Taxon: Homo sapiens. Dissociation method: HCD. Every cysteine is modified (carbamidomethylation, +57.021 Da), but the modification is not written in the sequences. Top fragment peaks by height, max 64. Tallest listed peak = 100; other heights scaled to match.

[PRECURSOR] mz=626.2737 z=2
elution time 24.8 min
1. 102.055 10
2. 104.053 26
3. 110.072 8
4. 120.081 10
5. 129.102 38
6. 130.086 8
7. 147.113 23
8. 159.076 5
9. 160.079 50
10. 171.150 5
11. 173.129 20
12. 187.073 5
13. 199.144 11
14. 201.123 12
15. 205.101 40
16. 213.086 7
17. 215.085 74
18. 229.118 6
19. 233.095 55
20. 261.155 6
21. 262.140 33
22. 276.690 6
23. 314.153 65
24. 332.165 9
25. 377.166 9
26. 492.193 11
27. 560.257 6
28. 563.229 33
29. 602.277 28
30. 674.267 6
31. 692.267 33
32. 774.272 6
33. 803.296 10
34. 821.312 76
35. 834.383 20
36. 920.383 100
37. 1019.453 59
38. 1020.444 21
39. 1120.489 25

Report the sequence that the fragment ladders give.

The neutral mass calculated from the precursor m/z 626.2737 and charge 2+ is 1250.533 Da.

y ions read from the C-terminal end; the starting point is water plus a proton (19.018):
y1 147.113: +128.095 = K
y2 262.140: +115.027 = D
y3 377.166: +115.026 = D
y4 492.193: +115.027 = D
y5 563.229: +71.036 = A
y6 692.267: +129.038 = E
y7 821.312: +129.045 = E
y8 920.383: +99.071 = V
y9 1019.453: +99.070 = V
y10 1120.489: +101.036 = T
From the last y ion to the intact peptide (MH+): 131.05 = M

Start at 1.007 (a proton) and follow the b series from the N-terminus:
b2 233.095: +232.088 = possibly M + T (order not shown)
b3 332.165: +99.070 = V

The matching peptide is MTVVEEADDDK; 1250.534 Da is its calculated mass.

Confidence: near certain
Assignments: 147.11 -> y1 | 262.14 -> y2 | 377.17 -> y3 | 492.19 -> y4 | 563.23 -> y5 | 692.27 -> y6 | 821.31 -> y7 | 920.38 -> y8 | 1019.45 -> y9 | 1120.49 -> y10 | 233.10 -> b2 | 332.17 -> b3 | 129.10 -> y1-H2O | 130.09 -> y1-NH3 | 674.27 -> y6-H2O | 215.09 -> b2-H2O | 314.15 -> b3-H2O | 205.10 -> a2 | 159.08 -> int. AD-CO | 171.15 -> int. VV-CO | 173.13 -> int. TV-CO | 187.07 -> int. AD | 199.14 -> int. VV | 201.12 -> int. TV | 229.12 -> int. VE | 102.06 -> immonium E | 104.05 -> immonium M